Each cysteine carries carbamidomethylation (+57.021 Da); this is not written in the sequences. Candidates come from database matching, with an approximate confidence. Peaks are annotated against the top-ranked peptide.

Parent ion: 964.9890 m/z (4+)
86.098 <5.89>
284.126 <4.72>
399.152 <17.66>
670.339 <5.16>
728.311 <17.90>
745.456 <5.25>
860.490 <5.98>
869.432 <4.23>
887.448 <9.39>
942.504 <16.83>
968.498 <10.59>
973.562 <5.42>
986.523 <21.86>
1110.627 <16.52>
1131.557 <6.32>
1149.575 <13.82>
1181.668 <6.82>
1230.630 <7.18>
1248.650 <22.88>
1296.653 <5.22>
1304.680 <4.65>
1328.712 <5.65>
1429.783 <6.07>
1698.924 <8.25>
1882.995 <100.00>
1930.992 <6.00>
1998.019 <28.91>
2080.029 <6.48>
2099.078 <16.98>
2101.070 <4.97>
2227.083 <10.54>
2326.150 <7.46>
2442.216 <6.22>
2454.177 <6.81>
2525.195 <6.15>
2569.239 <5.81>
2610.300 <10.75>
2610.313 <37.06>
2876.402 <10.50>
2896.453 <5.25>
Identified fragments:
745.456,y7
860.490,y8 +D
973.562,y9 +L
1110.627,y10 +H
1181.668,y11 +A
1328.712,y12 +F
1429.783,y13 +T
1698.924,y16 +PAT
1882.995,y18 +PS
1998.019,y19 +D
2099.078,y20 +T
2442.216,y23 +DDL
2610.300,y25 +PA
1296.653,y25-H2O^2
670.339,b7-NH3
869.432,b9-NH3
968.498,b10-NH3
1131.557,b11-NH3
1230.630,b12-NH3
284.126,int(PAD)
399.152,int(PADD)
86.098,imm. L/I
Ranked matches:
  QGSITSIQAVYVPADDLTDPSPATTFAHLDATVVLSR: 90%
Mods: none
Formula: C170H270N44O58
Cleavages seen: 13 of 36
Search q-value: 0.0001
Protein: ATP synthase subunit beta (atpD, Q3K441)
Organism: Pseudomonas fluorescens
Precursor neutral mass: 3855.927 Da
Order not fixed by the main ion series: Q1-V12, P13-A14, D15-L17, P20-S21, P22-T24, A31-R37

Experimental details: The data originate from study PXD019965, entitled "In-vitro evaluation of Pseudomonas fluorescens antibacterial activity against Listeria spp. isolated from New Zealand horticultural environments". Sample origin: Pseudomonas fluorescens. Recorded for this sample: material: cells; medium: BHI broth; time: 24 h growth; extract: whole-cell lysate, tryptic digest. Digestion protease: trypsin. The instrument was TripleTOF 6600.